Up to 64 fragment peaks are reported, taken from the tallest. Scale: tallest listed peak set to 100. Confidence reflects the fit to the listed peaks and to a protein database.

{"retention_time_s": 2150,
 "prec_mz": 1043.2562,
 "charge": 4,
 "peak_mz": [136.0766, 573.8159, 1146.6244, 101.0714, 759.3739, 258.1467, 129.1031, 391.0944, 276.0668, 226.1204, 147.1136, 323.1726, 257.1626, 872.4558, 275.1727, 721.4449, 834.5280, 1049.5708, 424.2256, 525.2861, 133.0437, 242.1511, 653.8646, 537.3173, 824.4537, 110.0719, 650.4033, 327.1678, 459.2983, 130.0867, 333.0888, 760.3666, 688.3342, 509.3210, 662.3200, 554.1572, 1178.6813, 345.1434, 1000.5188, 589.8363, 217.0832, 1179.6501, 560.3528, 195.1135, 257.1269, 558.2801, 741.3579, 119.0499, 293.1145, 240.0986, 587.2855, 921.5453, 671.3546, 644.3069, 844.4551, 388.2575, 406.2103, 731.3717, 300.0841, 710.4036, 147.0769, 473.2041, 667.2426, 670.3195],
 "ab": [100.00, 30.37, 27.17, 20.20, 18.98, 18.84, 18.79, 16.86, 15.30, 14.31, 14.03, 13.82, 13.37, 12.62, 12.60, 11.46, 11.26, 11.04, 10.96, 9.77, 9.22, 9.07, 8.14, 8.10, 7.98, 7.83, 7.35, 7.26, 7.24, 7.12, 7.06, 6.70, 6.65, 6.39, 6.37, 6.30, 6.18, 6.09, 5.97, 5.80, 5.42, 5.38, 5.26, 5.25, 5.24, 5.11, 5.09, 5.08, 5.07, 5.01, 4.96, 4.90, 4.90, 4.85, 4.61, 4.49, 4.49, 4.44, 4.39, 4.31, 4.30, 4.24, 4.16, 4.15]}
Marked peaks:
147.11,y1 +K
275.17,y2 +Q
388.26,y3 +I
459.30,y4 +A
560.35,y5 +T
824.45,y7 +TY
1049.57,y9 +PQ
525.29,y9²⁺
1146.62,y10 +P
573.82,y10²⁺
424.23,b4
537.32,b5 +L
650.40,b6 +L
721.44,b7 +A
834.53,b8 +L
921.55,b9 +S
589.84,b11²⁺ +EQ
653.86,b12²⁺ +Q
710.40,b13²⁺ +L
129.10,y1-H2O
130.09,y1-NH3
257.16,y2-H2O
258.15,y2-NH3
509.32,a5
195.11,int. PP
217.08,int. SE
226.12,int. PQ
242.15,int. QL
257.13,int. QQ
276.07,int. DC[Carbamidomethyl]
323.17,int. PPQ
327.17,int. PQT
333.09,int. DGC[Carbamidomethyl]
345.14,int. SEQ
391.09,int. DC[Carbamidomethyl]D
473.20,int. SEQQ
554.16,int. DC[Carbamidomethyl]DY
587.29,int. PPQTY
662.32,int. PQTYTA
688.33,int. PPQTYT
101.07,Imm-Q
110.07,Imm-H
133.04,Imm-C(cam)
136.08,Imm-Y
Leading candidate: KTGHLLALSEQQLVDC[Carbamidomethyl]DYLDDGC[Carbamidomethyl]DGGYPPQTYTAIQK
Match confidence: probable
Other contenders: none close
Mods: carbamidomethylation on C16 and carbamidomethylation on C23; Molecular formula: C180H277N47O63S2; Calculated mass: 4168.9358 Da; Share of listed intensity explained: 82%; Bond coverage: 17 of 36; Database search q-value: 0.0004; Precursor neutral mass: 4168.996 Da

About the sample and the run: Species in the dataset: Rattus norvegicus and Clonorchis sinensis. The protease here was trypsin. Data acquired on LTQ Orbitrap Elite.